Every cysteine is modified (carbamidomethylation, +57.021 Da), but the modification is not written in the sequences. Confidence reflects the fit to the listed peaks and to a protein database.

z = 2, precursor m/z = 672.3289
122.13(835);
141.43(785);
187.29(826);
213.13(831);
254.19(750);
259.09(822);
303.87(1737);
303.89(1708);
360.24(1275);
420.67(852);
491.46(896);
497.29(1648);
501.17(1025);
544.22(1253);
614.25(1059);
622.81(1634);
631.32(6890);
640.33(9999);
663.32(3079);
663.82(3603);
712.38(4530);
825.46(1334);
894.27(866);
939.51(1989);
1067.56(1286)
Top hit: EM[Oxidation]QNLSQHGRK
How sure: 99%
PTMs: oxidation on M2
Calculated monoisotopic mass: 1342.6412 Da
Error: +1.5 ppm
Matched intensity: 60%
Cleavages seen: 6 of 10
Source protein: Secretory carrier-associated membrane protein 1 (SCAMP1, O15126)
Protein positions: 107-117
Species: Homo sapiens
Residues the ladder does not order: E1-M2, S6-Q7, G9-K11
Identified fragments: {"y_3": 360.24, "y_4": 497.29, "b_4-H2O": 501.17, "b_5-H2O": 614.25, "p-CH4SO^2+": 640.33, "p-H2O^2+": 663.32, "p-NH3^2+": 663.82, "y_6": 712.38, "y_7": 825.46, "y_8": 939.51, "y_9": 1067.56}

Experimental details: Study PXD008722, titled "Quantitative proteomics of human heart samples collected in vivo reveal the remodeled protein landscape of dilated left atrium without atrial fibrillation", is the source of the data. Taxonomy: Homo sapiens. The sample: material: right atrium biopsy; clinical group: mitral valve regurgitation; fraction: 8. Enzyme used for proteolysis: trypsin. Acquisition: HCD on Q Exactive.